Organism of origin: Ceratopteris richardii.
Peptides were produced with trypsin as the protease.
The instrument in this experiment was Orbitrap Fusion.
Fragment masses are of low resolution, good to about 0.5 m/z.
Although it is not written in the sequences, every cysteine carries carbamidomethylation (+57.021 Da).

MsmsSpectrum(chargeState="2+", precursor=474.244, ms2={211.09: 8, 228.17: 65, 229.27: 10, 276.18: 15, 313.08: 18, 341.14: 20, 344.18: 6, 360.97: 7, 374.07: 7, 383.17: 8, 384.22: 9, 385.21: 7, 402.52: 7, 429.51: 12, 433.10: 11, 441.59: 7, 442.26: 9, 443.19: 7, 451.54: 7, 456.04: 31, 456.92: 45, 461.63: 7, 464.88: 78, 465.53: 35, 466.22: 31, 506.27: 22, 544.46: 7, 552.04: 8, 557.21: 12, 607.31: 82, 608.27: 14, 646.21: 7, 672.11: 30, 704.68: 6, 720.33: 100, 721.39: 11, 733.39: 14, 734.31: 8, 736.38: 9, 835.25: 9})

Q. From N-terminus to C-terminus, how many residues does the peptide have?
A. 8 residues long.

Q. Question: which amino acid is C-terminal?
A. R = arginine.

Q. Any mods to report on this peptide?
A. No, none to report.

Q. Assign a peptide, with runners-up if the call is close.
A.
1. LNITDDTR, probability 99%

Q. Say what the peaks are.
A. b2-17 211.09, b2 228.17, y2 276.18, a3 313.08, b3 341.14, y6^2+ 360.97, y3-17 374.07, b4 442.26, precursor-18^2+ 464.88, precursor-17^2+ 466.22, y4 506.27, b5 557.21, y5 607.31, y5 isotope 608.27, b6 672.11, y6 720.33, y6 isotope 721.39

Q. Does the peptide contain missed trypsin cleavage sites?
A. No, none.